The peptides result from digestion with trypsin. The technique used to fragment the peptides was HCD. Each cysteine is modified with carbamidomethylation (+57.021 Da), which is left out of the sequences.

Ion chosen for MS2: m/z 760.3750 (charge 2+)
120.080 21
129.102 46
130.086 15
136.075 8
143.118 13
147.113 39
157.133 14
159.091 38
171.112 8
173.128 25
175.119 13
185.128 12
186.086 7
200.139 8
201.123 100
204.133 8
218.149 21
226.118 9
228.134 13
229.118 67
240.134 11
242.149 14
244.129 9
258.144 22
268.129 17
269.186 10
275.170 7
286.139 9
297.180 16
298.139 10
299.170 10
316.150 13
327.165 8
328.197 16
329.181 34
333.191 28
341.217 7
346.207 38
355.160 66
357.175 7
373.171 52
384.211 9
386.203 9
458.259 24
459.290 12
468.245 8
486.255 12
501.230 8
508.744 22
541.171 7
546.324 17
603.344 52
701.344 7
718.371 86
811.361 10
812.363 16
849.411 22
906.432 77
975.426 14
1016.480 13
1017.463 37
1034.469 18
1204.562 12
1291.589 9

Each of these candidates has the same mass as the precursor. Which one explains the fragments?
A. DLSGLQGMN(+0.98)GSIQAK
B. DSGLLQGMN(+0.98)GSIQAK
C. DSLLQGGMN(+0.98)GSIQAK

Best fit: A

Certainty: secure, 99%
Annotation: 201.123 [a2]; 718.371 [y7]; 906.432 [y9]; 229.118 [b2]; 355.160 [b4-H2O]; 373.171 [b4]; 603.344 [y6]; 129.102 [y1-H2O]; 147.113 [y1]; 346.207 [y3]; 1017.463 [y10-NH3]; 329.181 [y3-NH3]; 458.259 [a5]; 258.144 [int(LSG)]; 849.411 [y8]; 508.744 [y10-H2O^2]; 218.149 [y2]; 546.324 [y5]; 328.197 [y3-H2O]; 130.086 [y1-NH3]; 242.149 [int(LQ)]; 316.150 [b3]; 1016.480 [y10-H2O]; 143.118 [int(GL-CO)]; 486.255 [b5]; 459.290 [y4]; 240.134 [int(LSG-H2O)]; 299.170 [int(GLQ)]; 298.139 [b3-H2O]; 386.203 [int(SGLQ)]; 171.112 [int(GL)]; 468.245 [b5-H2O]; 200.139 [y2-H2O]; 701.344 [y7-NH3]; 186.086 [int(QG)]